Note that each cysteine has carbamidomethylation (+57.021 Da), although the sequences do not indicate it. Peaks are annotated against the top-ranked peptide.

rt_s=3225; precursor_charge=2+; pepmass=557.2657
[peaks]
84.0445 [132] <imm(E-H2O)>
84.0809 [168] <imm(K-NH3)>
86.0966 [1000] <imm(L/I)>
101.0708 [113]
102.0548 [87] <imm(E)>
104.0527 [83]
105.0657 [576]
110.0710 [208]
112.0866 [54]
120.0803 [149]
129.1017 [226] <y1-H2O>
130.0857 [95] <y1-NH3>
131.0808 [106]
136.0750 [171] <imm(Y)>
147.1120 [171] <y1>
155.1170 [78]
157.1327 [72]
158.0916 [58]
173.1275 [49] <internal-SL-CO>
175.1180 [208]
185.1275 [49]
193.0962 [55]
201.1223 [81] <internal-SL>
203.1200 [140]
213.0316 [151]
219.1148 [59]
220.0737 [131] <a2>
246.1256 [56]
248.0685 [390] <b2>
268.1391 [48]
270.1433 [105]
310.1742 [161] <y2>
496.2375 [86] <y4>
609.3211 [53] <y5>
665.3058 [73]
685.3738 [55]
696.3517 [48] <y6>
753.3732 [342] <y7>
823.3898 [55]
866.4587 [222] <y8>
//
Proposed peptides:
1) SCLGSLGEYK	99%
PTMs: only the fixed ones
Precursor mass error: -0.3 ppm
Intensity explained: 59%
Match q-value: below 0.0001
Protein's organism: Sparus aurata
Order taken from the database: S1-C2, G7-E8

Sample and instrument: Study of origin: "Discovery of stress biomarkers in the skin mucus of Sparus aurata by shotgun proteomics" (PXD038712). The material is from Sparus aurata. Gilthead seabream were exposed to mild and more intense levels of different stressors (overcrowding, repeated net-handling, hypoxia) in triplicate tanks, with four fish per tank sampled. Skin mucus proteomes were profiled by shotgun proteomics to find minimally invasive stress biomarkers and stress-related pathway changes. Experimental condition: material: skin mucus; treatment: hypoxia. Digestion of the proteins employed trypsin. Acquisition was done on Q Exactive.